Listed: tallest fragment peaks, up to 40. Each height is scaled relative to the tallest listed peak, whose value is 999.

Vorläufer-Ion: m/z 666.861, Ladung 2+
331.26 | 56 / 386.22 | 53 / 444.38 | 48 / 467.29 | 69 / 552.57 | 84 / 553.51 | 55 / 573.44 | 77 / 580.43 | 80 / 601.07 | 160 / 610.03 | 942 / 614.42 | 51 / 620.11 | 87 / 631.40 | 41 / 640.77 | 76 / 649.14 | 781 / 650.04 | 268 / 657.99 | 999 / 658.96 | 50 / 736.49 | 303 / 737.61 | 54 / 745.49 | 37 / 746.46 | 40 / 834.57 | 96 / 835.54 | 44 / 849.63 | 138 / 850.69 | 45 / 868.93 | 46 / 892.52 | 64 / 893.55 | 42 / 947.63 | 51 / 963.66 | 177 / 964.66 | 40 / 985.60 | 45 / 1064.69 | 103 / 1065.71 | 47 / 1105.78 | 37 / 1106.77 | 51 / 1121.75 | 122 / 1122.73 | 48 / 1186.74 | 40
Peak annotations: 331.26 is y3, 444.38 is y4, 467.29 is b5-NH3, 552.57 is y10-H2O 2+, 573.44 is y5, 580.43 is b6-NH3, 601.07 is y11-H2O 2+, 610.03 is y11 2+, 657.99 is precursor-H2O 2+, 736.49 is y6, 737.61 is y6 iso1, 849.63 is y7, 850.69 is y7 iso1, 963.66 is y8, 964.66 is y8 iso1, 985.60 is b9-NH3, 1064.69 is y9, 1065.71 is y9 iso1, 1121.75 is y10, 1122.73 is y10 iso1, 1186.74 is b11
Sequence: NPGTNLYEIALK
Certainty: secure, 99%
Modifications: none | Theoretical neutral mass: 1331.7085 Da | Cleavages seen: 10 of 11 | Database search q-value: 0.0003 | Neutral mass: 1331.707 Da | Residues the ladder does not order: A10-L11

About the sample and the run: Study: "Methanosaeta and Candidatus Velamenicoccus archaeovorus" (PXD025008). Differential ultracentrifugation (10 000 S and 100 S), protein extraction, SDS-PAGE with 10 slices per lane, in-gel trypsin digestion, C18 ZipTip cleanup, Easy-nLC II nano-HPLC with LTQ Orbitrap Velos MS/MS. Conditions of this sample: run type: fraction series; organism: Methanosaeta and Candidatus Velamenicoccus archaeovorus (enrichment culture); material: cells; medium: methanogenic medium with limonene as carbon source; fraction: gel slice 10. Enzyme: trypsin. The instrument was LTQ Orbitrap Velos, and the fragmentation method was CID. Expect fragment mass errors of up to 0.5 m/z.